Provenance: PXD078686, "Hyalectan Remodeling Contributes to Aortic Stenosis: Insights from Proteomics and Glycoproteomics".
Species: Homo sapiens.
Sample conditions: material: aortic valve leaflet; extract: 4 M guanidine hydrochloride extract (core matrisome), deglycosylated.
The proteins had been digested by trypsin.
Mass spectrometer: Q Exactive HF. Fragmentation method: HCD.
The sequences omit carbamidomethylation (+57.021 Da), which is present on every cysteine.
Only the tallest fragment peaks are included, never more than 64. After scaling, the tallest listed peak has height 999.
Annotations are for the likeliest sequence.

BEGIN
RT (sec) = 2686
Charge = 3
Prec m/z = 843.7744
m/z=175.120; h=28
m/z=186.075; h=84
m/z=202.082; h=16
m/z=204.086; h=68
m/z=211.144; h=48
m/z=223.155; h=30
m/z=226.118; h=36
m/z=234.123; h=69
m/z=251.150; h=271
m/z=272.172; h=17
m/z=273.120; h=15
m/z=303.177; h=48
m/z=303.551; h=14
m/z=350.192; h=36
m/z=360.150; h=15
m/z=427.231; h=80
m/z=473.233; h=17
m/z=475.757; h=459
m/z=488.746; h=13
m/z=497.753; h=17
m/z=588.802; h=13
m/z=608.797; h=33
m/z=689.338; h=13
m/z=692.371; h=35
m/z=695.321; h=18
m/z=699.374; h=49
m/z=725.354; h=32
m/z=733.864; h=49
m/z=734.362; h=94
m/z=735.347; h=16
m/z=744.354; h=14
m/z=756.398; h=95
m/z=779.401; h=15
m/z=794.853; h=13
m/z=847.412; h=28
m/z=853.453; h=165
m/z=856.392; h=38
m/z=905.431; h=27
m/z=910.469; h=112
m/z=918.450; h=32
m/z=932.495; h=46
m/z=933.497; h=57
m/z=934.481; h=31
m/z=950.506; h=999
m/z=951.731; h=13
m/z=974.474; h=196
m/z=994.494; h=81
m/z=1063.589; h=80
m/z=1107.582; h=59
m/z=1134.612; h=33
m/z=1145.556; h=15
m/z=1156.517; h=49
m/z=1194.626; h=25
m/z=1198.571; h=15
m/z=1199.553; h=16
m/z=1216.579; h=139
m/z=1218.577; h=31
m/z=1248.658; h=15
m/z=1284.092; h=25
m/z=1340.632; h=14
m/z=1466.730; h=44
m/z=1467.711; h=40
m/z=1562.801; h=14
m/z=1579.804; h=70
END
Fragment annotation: 175.120 y1 +R, 303.177 y2 +Q, 699.374 y6, 350.192 y6(2+), 756.398 y7 +G, 853.453 y8 +P, 427.231 y8(2+), 950.506 y9 +P, 475.757 y9(2+), 1063.589 y10 +L, 1248.658 y12 +NA, 251.150 b2 +LH, 692.371 b7, 779.401 b8 +S, 994.494 b10 +SQ, 497.753 b10(2+), 1107.582 b11 +L, 1466.730 b15, 733.864 b15(2+), 1579.804 b16 +L, 932.495 y9-H2O, 910.469 y18-H2O(2+), 488.746 b10-H2O(2+), 588.802 b12-H2O(2+), 689.338 b14-H2O(2+), 725.354 b15-NH3(2+), 223.155 a2, 202.082 internal-SN, 211.144 internal-LP, 273.120 internal-SNA, 360.150 internal-SSNA
Peptide: LHPTATASSQLSSNALPPGPGLEQR - very strong
Chemical formula: C108H177N33O37; Monoisotopic mass: 2528.2983 Da; From protein: Latent-transforming growth factor beta-binding protein 2 (LTBP2, Q14767); Position in protein: 300-324; Species: Homo sapiens; Measured neutral mass: 2528.301 Da